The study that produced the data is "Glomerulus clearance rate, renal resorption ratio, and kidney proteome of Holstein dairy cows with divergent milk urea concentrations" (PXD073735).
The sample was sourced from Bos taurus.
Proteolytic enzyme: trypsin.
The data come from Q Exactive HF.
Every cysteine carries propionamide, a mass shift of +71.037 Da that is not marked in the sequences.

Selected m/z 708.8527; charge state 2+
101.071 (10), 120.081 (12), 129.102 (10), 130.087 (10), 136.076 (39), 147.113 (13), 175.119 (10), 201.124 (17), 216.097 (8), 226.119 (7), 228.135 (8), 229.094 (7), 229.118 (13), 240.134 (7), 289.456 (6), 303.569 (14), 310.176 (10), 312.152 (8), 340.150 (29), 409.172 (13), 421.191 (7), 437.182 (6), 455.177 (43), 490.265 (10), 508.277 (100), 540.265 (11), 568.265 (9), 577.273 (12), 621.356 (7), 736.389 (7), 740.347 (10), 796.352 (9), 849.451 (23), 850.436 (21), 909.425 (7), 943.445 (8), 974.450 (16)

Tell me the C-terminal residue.
K (lysine).

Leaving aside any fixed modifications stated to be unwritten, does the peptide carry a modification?
Yep: cyclisation to pyroglutamate on the N-terminus.

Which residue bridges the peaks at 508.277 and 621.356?
The residue matching the gap of 113.079 is leucine or isoleucine (L/I), residue mass 113.084.

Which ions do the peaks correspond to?
Q immonium = 101.07 | y1-H2O = 129.10 | y1-NH3 = 130.09 | Y immonium = 136.08 | y1 = 147.11 | int. DL-CO = 201.12 | int. IN = 228.14 | int. NN = 229.09 | int. DL = 229.12 | y2 = 310.18 | a3 = 312.15 | b3 = 340.15 | b4 = 455.18 | y4-H2O = 490.27 | y4 = 508.28 | a5 = 540.27 | b5 = 568.27 | y5 = 621.36 | b7 = 796.35 | y7 = 849.45 | b8 = 909.43

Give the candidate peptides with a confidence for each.
1) [Gln->pyro-Glu]-QDLDINNIPTYK	confident

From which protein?
Calbindin (CALB1, P04467), residues 224 to 235.